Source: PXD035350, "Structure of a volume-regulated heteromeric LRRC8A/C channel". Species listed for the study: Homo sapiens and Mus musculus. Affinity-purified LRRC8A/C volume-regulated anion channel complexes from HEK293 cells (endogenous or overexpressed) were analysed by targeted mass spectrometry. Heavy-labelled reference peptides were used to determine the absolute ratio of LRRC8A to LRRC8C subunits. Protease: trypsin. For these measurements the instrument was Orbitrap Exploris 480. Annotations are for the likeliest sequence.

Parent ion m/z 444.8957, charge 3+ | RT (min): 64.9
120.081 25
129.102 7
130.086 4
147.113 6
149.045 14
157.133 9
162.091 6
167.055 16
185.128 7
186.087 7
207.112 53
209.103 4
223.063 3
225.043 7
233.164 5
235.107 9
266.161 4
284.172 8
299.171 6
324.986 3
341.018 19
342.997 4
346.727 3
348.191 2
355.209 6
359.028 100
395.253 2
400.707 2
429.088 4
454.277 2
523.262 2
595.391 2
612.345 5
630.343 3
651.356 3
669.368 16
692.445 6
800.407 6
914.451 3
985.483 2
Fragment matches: 147.11 y1 | 284.17 y2 | 355.21 y3 | 454.28 y4 | 612.35 y6 | 669.37 y7 | 800.41 y8 | 400.71 y8++ | 914.45 y9 | 985.48 y10 | 235.11 b2 | 348.19 b3 | 129.10 y1-H2O | 130.09 y1-NH3 | 266.16 y2-H2O | 651.36 y7-H2O | 207.11 a2 | 299.17 int(LAN) | 120.08 Imm-F
Possible sequences: {"SFLANMGGTVAHK": "near certain"}
Theoretical neutral mass: 1331.6656 Da
Mass error: -0.3 ppm
Matched intensity: 43%
Bonds covered: 10 of 12
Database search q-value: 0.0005
Peptide ends: one end was not made by the enzyme